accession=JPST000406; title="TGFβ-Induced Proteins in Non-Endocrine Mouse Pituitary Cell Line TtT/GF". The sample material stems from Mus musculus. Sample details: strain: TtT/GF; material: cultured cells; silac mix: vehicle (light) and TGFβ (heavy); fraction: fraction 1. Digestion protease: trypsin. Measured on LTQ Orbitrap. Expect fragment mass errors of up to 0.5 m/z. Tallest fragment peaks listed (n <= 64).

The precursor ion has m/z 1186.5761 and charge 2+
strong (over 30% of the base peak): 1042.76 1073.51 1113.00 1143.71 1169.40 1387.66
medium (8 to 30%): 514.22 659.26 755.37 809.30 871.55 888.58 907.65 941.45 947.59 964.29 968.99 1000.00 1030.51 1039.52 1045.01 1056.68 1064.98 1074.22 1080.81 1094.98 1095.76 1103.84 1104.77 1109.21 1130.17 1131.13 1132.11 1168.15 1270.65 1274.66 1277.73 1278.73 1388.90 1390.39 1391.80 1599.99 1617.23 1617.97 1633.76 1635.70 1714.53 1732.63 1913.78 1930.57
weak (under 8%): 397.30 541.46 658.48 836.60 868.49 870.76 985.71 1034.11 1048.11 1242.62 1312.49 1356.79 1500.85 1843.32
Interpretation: ELTNDGELILTMTADDVVC[Carbamidomethyl]TR[Label:13C(6)]
ID confidence: 0.98
Formula: C91[13C]6H164N26O38S2
Precursor error: +1.4 ppm
Share of listed intensity explained: 20%
Backbone bonds with an ion: 9 of 20
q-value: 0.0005
Source protein: Cellular retinoic acid-binding protein 2 (Crabp2, P22935)
Precursor neutral mass: 2371.138 Da
Labelled peaks:
mz,ion
541.46,y4
755.37,y6
870.76,y7
941.45,y8
985.71,b9
1042.76,y9
1056.68,y19-18^2
1274.66,y11
1312.49,b12-18
1387.66,y12
1500.85,y13
1617.97,b15
1732.63,b16